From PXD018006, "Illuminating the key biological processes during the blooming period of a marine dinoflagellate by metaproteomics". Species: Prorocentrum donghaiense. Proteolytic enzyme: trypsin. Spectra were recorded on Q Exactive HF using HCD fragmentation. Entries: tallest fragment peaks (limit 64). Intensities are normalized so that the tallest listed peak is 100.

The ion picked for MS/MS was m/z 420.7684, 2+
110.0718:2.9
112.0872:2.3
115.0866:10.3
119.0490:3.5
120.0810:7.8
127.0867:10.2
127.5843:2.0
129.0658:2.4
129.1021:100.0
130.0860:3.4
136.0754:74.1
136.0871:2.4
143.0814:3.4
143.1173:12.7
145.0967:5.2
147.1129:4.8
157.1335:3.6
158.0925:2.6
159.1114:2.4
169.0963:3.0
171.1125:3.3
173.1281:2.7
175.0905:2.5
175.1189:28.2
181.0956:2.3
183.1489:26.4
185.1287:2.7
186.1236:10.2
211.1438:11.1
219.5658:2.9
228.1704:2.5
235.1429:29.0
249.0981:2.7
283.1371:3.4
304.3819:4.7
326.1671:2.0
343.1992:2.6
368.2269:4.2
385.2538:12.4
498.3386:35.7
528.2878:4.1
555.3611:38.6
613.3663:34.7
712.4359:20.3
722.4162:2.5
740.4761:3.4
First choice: KVDIPIR
Estimated confidence: 0.99
Also possible: none in contention
Modifications: none; Monoisotopic mass: 839.5229 Da; Matched intensity: 29%; Measured neutral mass: 839.522 Da
Ion assignments:
110.0718:2.9 = ?
112.0872:2.3 = immonium R-NH3
115.0866:10.3 = ?
119.0490:3.5 = ?
120.0810:7.8 = ?
127.0867:10.2 = ?
127.5843:2.0 = ?
129.0658:2.4 = ?
129.1021:100.0 = ?
130.0860:3.4 = ?
136.0754:74.1 = ?
136.0871:2.4 = ?
143.0814:3.4 = ?
143.1173:12.7 = ?
145.0967:5.2 = ?
147.1129:4.8 = ?
157.1335:3.6 = ?
158.0925:2.6 = y1-NH3
159.1114:2.4 = ?
169.0963:3.0 = ?
171.1125:3.3 = ?
173.1281:2.7 = ?
175.0905:2.5 = ?
175.1189:28.2 = y1
181.0956:2.3 = ?
183.1489:26.4 = ?
185.1287:2.7 = ?
186.1236:10.2 = ?
211.1438:11.1 = b2-NH3
219.5658:2.9 = ?
228.1704:2.5 = b2
235.1429:29.0 = ?
249.0981:2.7 = ?
283.1371:3.4 = ?
304.3819:4.7 = ?
326.1671:2.0 = b3-NH3
343.1992:2.6 = b3
368.2269:4.2 = y3-NH3
385.2538:12.4 = y3
498.3386:35.7 = y4
528.2878:4.1 = ?
555.3611:38.6 = ?
613.3663:34.7 = y5
712.4359:20.3 = y6
722.4162:2.5 = ?
740.4761:3.4 = ?